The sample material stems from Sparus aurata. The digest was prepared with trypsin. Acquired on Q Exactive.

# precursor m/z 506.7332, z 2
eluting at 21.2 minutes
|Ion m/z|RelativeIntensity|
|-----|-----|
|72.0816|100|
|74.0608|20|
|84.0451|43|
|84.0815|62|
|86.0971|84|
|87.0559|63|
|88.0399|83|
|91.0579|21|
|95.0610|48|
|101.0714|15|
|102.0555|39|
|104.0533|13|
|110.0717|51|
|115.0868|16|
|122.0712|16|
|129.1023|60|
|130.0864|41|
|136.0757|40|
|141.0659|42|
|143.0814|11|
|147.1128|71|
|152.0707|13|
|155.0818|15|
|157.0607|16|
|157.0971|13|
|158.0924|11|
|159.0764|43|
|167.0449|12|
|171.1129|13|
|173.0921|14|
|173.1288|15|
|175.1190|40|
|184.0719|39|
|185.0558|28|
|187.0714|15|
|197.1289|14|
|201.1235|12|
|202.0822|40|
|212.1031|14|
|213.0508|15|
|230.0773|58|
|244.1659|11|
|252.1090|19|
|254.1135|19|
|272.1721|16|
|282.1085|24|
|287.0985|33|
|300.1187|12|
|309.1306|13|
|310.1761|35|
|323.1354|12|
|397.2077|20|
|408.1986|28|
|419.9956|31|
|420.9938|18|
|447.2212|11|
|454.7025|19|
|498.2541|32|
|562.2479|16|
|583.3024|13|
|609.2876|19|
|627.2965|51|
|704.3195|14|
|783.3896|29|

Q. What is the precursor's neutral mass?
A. 1011.452 Da, which is the difference m/z − 1.00728 multiplied by 2.

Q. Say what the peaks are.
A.
mz,ion
147.1128,y1
310.1761,y2
397.2077,y3
498.2541,y4
627.2965,y5
783.3896,y7
230.0773,b2
287.0985,b3
129.1023,y1-18
130.0864,y1-17
609.2876,y5-18
213.0508,b2-17
87.0559,a1
202.0822,a2
72.0816,V immonium
74.0608,T immonium
84.0451,E-18 immonium
84.0815,K-17 immonium
88.0399,D immonium
102.0555,E immonium
136.0757,Y immonium

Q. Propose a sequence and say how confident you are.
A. NDGVETSYK
Certainty: 0.99
Lower-ranked matches: none

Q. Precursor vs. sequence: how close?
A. Against the calculated m/z of 506.7327, the error is +0.9 ppm.

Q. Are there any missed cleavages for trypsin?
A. It has none.

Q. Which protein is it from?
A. Complement C3-like (LOC115582874, A0A671YQN5), residues 1368 to 1376 (not unique: other genes encoding it, 1).